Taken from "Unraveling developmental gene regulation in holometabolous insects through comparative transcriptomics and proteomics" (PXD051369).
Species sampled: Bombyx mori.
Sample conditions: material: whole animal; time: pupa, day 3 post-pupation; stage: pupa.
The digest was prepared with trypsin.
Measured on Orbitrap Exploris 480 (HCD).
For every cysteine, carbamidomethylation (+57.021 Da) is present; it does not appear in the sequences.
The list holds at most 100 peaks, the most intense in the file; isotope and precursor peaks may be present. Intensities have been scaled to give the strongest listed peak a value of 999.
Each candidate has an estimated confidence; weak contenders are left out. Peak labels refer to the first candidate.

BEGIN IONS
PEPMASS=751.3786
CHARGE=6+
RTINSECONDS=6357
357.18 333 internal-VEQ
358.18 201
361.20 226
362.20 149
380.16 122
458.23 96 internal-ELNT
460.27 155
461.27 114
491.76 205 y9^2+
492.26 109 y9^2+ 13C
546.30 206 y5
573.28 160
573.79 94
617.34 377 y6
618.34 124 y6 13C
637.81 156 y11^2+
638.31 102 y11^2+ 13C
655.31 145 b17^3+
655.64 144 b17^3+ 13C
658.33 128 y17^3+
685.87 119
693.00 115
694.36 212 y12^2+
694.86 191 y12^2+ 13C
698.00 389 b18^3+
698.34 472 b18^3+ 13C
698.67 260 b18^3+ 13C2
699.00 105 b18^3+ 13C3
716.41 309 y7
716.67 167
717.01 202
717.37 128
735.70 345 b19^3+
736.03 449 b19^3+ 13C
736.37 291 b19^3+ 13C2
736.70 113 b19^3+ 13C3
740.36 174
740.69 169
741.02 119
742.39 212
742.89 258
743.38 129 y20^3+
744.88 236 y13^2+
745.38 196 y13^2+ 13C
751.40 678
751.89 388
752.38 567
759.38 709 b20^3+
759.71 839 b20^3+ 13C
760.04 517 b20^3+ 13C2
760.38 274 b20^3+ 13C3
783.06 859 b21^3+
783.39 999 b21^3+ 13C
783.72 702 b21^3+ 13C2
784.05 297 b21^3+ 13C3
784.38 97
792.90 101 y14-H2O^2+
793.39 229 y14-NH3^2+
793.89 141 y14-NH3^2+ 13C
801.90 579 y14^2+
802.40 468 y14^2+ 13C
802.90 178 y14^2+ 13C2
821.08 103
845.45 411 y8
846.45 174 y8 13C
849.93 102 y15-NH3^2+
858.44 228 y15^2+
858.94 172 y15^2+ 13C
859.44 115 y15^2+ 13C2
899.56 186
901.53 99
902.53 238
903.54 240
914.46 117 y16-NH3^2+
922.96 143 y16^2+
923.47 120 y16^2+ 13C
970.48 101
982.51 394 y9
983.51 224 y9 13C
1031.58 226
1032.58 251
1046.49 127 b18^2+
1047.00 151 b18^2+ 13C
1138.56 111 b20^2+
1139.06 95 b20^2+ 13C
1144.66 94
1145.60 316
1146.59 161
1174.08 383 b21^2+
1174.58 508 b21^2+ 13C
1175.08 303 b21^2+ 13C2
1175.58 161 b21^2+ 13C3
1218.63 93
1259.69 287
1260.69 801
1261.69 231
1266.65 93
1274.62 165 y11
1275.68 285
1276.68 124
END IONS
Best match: KHEAFESDLAAHQDRVEQIAAIAQELNTLEYHEVASVNAR
ID confidence: 99%
Modified residues: none | Theoretical neutral mass: 4502.2215 Da | Share of listed intensity explained: 66% | Bonds covered: 17 of 39 | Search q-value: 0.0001 | Order taken from the database: K1-E17, I22-A23, E30-Y31, S36-R40